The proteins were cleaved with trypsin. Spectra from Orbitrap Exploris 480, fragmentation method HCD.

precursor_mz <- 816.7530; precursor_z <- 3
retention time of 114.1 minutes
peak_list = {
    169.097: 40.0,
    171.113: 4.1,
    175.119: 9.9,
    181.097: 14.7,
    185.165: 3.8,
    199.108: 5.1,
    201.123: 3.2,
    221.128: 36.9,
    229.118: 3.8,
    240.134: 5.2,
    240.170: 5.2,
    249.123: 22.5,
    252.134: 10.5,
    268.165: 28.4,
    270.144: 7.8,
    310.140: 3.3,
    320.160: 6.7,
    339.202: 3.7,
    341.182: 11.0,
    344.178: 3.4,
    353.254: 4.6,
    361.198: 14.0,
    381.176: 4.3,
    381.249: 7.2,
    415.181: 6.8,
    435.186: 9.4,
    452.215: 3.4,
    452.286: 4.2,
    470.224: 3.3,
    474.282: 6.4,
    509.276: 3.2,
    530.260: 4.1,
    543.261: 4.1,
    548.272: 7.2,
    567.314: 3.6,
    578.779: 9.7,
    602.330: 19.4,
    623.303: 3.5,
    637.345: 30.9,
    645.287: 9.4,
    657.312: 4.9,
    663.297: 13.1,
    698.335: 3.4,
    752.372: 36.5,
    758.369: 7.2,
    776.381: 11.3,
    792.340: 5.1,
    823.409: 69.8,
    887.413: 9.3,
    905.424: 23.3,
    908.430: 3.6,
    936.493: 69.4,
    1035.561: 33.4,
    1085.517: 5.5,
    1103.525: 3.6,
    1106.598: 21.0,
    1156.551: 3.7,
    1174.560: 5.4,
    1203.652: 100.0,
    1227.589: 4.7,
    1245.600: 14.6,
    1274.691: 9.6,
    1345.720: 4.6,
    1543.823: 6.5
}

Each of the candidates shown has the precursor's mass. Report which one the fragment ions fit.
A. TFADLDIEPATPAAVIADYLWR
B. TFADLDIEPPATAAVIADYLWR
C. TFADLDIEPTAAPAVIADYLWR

Choice C (TFADLDIEPTAAPAVIADYLWR). Per candidate, the matched b and y ions number 19 for A, 17 for B and 24 for C.

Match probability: 99%
Labelled peaks:
  169.097 int AP
  171.113 int AV
  175.119 y1
  181.097 int PT-18
  199.108 int PT
  201.123 int DL-28
  221.128 a2
  229.118 int DL
  240.134 int AAP
  249.123 b2
  252.134 int PTA-18
  268.165 int PAV
  270.144 int PTA
  320.160 b3
  339.202 int APAV
  341.182 int PTAA
  361.198 y2
  381.249 int PAVI
  415.181 int ADLD
  435.186 b4
  452.286 int PAVIA
  474.282 y3
  509.276 y8-18^2
  530.260 b5-18
  548.272 b5
  567.314 int PAVIAD
  602.330 y10^2
  637.345 y4
  645.287 b6-18
  663.297 b6
  752.372 y5
  758.369 b7-18
  776.381 b7
  823.409 y6
  887.413 b8-18
  905.424 b8
  936.493 y7
  1035.561 y8
  1085.517 b10-18
  1103.525 b10
  1106.598 y9
  1156.551 b11-18
  1174.560 b11
  1203.652 y10
  1227.589 b12-18
  1245.600 b12
  1274.691 y11
  1345.720 y12
  1543.823 y14